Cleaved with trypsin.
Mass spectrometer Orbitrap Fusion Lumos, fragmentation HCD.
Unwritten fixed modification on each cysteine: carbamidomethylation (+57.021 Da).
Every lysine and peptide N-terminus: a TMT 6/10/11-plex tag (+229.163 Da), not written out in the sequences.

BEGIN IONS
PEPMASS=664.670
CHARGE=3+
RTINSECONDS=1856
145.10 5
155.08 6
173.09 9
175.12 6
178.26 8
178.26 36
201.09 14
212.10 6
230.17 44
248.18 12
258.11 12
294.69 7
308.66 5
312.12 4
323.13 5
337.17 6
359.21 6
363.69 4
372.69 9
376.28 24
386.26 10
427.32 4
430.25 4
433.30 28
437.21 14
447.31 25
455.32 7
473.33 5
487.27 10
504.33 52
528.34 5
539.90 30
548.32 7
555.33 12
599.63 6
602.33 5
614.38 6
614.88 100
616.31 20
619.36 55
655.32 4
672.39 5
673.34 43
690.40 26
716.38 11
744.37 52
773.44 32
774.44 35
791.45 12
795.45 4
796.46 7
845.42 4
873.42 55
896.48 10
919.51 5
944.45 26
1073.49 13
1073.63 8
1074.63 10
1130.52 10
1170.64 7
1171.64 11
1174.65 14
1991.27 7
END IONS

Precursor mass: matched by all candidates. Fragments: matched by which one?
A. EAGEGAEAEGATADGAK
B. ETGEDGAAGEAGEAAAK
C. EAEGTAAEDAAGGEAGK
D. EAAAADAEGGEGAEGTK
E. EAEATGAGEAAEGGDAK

Answer: A
The b and y ions that match come to 17 for A, 4 for B, 7 for C, 4 for D and 5 for E.

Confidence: 99%
Fragment annotation:
mz,ion
873.42,b7
619.36,y4
504.33,y3
744.37,b6
230.17,whole tag
673.34,b5
773.44,y6-H2O
690.40,y5
944.45,b8
447.31,y2
376.28,y1
616.31,b4
201.09,internal-AE
1073.49,b9
791.45,y6
258.11,internal-AGE
716.38,a6
487.27,b3
1130.52,b10
173.09,internal-AT
359.21,b1
155.08,internal-AT-H2O
145.10,internal-AT-CO
672.39,y5-H2O
602.33,y4-NH3
919.51,y8
430.25,b2
655.32,b5-H2O
845.42,a7